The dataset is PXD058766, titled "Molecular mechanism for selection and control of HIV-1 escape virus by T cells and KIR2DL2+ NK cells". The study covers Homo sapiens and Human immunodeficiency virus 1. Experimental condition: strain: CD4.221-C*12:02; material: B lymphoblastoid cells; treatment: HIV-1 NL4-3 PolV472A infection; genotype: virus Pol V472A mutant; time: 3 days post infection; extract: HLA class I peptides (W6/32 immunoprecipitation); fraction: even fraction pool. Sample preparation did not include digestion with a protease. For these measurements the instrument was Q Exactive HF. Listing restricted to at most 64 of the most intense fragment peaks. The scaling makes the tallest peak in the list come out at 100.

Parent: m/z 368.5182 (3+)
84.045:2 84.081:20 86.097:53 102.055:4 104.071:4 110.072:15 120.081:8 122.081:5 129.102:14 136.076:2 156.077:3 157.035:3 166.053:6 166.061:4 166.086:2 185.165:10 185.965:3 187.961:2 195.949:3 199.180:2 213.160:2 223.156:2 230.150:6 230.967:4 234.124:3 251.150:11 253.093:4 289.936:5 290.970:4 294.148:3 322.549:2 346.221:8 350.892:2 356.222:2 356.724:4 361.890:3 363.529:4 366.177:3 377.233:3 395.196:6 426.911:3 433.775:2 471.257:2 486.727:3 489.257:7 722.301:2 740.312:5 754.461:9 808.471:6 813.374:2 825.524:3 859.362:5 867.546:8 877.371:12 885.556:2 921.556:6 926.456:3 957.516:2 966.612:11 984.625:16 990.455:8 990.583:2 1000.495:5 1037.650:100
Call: IIHDTETKM[+15.9949] - 99%
Modified residues: oxidation on M9
Monoisotopic mass: 1102.5329 Da
Precursor mass error: -0.1 ppm
Bond coverage: 6 of 8
Organism: Homo sapiens
Marked peaks:
84.045 2 imm E-H2O
84.081 20 imm K-NH3
86.097 53 imm L/I
102.055 4 imm E
104.071 4 n/a
110.072 15 imm H
120.081 8 n/a
122.081 5 n/a
129.102 14 n/a
136.076 2 n/a
156.077 3 n/a
157.035 3 n/a
166.053 6 y1
166.061 4 n/a
166.086 2 n/a
185.165 10 n/a
185.965 3 n/a
187.961 2 n/a
195.949 3 n/a
199.180 2 a2
213.160 2 n/a
223.156 2 n/a
230.150 6 y2-CH4SO
230.967 4 n/a
234.124 3 n/a
251.150 11 n/a
253.093 4 n/a
289.936 5 n/a
290.970 4 n/a
294.148 3 y2
322.549 2 n/a
346.221 8 b3-H2O
350.892 2 n/a
356.222 2 n/a
356.724 4 n/a
361.890 3 n/a
363.529 4 n/a
366.177 3 internal-IHD
377.233 3 n/a
395.196 6 y3
426.911 3 n/a
433.775 2 n/a
471.257 2 n/a
486.727 3 y8-H2O++
489.257 7 n/a
722.301 2 y6-H2O
740.312 5 y6
754.461 9 n/a
808.471 6 n/a
813.374 2 y7-CH4SO
825.524 3 n/a
859.362 5 y7-H2O
867.546 8 n/a
877.371 12 y7
885.556 2 n/a
921.556 6 n/a
926.456 3 y8-CH4SO
957.516 2 n/a
966.612 11 n/a
984.625 16 n/a
990.455 8 y8
990.583 2 n/a
1000.495 5 n/a
1037.650 100 n/a